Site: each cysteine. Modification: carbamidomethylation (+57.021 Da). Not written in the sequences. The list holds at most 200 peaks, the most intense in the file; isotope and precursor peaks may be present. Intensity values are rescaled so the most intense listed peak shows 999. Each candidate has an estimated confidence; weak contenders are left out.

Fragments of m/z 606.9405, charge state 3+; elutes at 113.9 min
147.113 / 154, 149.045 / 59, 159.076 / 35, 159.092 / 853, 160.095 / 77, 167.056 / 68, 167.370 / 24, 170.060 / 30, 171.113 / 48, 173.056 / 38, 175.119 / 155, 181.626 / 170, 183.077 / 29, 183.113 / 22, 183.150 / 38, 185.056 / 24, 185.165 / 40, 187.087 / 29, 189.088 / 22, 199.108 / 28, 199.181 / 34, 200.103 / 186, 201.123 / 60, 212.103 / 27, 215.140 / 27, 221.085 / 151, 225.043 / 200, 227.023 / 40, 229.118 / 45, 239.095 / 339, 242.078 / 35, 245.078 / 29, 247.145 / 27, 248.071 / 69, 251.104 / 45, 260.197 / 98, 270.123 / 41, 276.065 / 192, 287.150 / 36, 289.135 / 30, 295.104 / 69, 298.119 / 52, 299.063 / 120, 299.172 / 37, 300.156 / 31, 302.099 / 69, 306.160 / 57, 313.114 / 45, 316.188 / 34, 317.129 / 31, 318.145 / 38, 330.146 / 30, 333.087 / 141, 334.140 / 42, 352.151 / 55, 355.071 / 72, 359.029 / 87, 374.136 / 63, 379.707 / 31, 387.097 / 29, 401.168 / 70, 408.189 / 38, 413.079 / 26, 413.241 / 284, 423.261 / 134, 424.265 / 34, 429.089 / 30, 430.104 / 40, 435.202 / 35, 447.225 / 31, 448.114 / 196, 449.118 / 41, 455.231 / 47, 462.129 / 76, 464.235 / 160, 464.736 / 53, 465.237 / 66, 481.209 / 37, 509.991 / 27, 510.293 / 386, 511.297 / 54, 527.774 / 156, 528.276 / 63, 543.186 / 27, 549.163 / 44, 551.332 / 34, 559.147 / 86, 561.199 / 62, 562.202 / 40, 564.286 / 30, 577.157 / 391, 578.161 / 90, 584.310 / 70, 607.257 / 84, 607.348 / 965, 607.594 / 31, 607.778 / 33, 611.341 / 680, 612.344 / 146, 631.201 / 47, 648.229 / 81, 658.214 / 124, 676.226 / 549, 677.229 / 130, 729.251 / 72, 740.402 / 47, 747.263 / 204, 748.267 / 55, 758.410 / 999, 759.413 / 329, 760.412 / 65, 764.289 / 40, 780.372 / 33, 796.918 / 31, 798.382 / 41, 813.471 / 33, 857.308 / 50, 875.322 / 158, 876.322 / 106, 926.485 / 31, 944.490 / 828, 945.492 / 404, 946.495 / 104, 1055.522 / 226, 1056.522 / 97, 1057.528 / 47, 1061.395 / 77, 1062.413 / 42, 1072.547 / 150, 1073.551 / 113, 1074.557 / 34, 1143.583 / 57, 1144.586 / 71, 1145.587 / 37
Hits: {"DCGDEVAQWFTSYLK": 0.99}
Modifications: only the fixed ones; Chemical formula: C81H115N19O27S; Bonds covered: 13 of 14; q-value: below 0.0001; Precursor neutral mass: 1817.800 Da; Residues the ladder does not order: D1-C2
Matched peaks:
y1 147.113
Imm-W 159.092
Imm-W isotope 160.095
int(VA) 171.113
int(GD) 173.056
int(TS) 189.088
int(AQ) 200.103
int(EV-CO) 201.123
int(EV) 229.118
int(DE) 245.078
a2 248.071
int(SY) 251.104
y2 260.197
b2 276.065
int(VAQ) 299.172
int(EVA) 300.156
int(GDE) 302.099
b3 333.087
int(TSY-H2O) 334.140
int(TSY) 352.151
y6 2+ 379.707
int(GDEV) 401.168
y3 423.261
y3 isotope 424.265
b4-H2O 430.104
int(WFT) 435.202
b4 448.114
b4 isotope 449.118
int(CGDE) 462.129
y7-NH3 2+ 464.235
y7-NH3 2+ isotope 464.736
int(TSYL) 465.237
y4 510.293
y4 isotope 511.297
y8-H2O 2+ 527.774
y8-H2O 2+ isotope 528.276
a5 549.163
b5-H2O 559.147
b5 577.157
b5 isotope 578.161
y5 611.341
y5 isotope 612.344
a6 648.229
b6-H2O 658.214
b6 676.226
b6 isotope 677.229
b7-H2O 729.251
y6-H2O 740.402
b7 747.263
b7 isotope 748.267
y6 758.410
y6 isotope 759.413
y6 2nd isotope 760.412
b8-H2O 857.308
b8 875.322
b8 isotope 876.322
y7-H2O 926.485
y7 944.490
y7 isotope 945.492
y7 2nd isotope 946.495
y8-NH3 1055.522
y8-NH3 isotope 1056.522
y8-NH3 2nd isotope 1057.528
b9 1061.395
y8 1072.547
y8 isotope 1073.551
y8 2nd isotope 1074.557
y9 1143.583
y9 isotope 1144.586
y9 2nd isotope 1145.587

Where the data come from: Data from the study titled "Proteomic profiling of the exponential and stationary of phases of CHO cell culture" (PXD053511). The sample was obtained from Cricetulus griseus. Conditions of this sample: strain: CHO-K1GS (non-antibody producing); material: cell pellet; medium: CD FortiCHO with 4 mM L-glutamine; treatment: cycloheximide before harvest; dose: 100 µg/ml for 5 min; time: 96 h (exponential phase). The enzyme used for digestion was trypsin. Instrument: Orbitrap Eclipse, HCD.